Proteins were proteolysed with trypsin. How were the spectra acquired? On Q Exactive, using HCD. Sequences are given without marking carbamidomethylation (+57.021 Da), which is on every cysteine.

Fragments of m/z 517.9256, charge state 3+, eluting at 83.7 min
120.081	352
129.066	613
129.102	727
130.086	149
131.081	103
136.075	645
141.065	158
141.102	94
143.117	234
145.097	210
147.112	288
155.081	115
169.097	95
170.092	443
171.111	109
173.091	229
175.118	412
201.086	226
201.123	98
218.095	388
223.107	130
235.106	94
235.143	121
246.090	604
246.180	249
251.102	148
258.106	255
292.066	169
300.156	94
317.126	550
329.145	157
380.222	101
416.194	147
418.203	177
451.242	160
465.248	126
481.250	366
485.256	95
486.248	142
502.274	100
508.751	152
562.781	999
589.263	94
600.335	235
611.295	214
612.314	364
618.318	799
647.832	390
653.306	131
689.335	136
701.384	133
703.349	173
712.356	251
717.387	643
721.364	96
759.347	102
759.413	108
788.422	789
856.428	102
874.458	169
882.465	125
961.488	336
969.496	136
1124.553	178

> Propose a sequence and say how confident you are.
GAEAVYSDAGKQEVK
Posterior probability: 0.99
Next best: -

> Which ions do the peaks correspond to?
562.78 → y10(2+)
129.10 → y1-H2O
136.08 → imm Y
129.07 → b2
647.83 → y12(2+)
481.25 → y9(2+)
612.31 → y11(2+)
961.49 → y9
147.11 → y1
258.11 → b3
712.36 → y13(2+)
246.18 → y2
1124.55 → y10
703.35 → y13-H2O(2+)
874.46 → y8
329.15 → b4
130.09 → y1-NH3
380.22 → y7(2+)
300.16 → internal EAV

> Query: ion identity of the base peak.
The ion y10(2+) accounts for m/z 562.781: the last 10 residues (YSDAGKQEVK), charge 2+.

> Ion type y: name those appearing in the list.
y1, y2, y7, y8, y9, y10, y11, y12 and y13.

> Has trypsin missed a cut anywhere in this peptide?
1 skipped, after K11.